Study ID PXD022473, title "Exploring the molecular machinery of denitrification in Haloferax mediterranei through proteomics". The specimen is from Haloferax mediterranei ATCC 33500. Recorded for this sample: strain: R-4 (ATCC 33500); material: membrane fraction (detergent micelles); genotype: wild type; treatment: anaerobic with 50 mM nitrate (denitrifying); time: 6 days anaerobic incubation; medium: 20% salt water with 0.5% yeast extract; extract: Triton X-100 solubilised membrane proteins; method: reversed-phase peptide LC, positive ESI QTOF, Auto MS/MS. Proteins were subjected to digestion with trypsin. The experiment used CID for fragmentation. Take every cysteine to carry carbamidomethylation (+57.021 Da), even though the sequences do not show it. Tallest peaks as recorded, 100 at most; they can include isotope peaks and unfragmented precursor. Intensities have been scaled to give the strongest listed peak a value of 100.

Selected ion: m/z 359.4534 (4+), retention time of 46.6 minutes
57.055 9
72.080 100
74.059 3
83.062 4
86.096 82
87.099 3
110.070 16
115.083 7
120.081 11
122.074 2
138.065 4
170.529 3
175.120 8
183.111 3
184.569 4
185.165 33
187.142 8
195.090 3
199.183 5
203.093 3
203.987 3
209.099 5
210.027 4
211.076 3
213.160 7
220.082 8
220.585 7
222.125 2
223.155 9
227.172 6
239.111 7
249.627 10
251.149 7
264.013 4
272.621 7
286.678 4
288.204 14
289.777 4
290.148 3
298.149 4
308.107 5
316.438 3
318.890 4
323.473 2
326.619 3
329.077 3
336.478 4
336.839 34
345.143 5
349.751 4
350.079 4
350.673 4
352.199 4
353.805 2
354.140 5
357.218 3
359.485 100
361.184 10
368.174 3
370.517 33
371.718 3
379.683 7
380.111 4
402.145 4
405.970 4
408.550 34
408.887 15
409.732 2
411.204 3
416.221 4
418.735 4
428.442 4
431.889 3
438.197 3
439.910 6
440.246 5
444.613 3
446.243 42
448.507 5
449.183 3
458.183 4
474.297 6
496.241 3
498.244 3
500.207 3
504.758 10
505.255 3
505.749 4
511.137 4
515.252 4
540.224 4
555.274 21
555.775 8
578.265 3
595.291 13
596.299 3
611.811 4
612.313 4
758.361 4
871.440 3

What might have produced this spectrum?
{"VILTHLYPHADR": "near certain, 99%"}

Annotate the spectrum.
72.080 -> Imm-V; 74.059 -> Imm-T; 86.096 -> Imm-L/I; 87.099 -> Imm-L/I iso1; 110.070 -> Imm-H; 175.120 -> y1; 185.165 -> a2; 213.160 -> b2; 223.155 -> int. HL-CO; 249.627 -> y4 2+; 251.149 -> int. HL; 290.148 -> y2; 298.149 -> y5 2+; 336.839 -> y8 3+; 352.199 -> int. LTH; 361.184 -> y3; 370.517 -> y9 3+; 379.683 -> y6 2+; 496.241 -> y8-NH3 2+; 498.244 -> y4; 504.758 -> y8 2+; 505.255 -> y8 2+ iso1; 555.274 -> y9 2+; 555.775 -> y9 2+ iso1; 578.265 -> y5-NH3; 595.291 -> y5; 596.299 -> y5 iso1; 611.811 -> y10 2+; 612.313 -> y10 2+ iso1; 758.361 -> y6; 871.440 -> y7